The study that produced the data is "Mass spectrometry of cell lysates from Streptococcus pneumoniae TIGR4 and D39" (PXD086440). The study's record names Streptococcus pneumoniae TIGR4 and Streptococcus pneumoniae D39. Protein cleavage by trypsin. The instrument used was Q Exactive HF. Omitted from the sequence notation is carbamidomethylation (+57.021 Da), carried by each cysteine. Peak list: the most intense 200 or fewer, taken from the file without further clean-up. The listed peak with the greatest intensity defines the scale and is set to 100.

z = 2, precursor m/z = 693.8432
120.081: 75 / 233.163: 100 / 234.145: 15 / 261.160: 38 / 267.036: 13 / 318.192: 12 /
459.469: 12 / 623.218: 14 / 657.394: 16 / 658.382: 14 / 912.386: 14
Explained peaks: immonium F = 120.081, a2 = 233.163, y2 = 234.145, b2 = 261.160, y8 = 912.386
Suggested sequence: FILTSDEAFESK, probability 90%
Chemical formula: C63H95N13O22; Matched intensity: 75%; Backbone bonds with an ion: 3 of 11; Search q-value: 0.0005; Taxon: Streptococcus pneumoniae; Precursor neutral mass: 1385.672 Da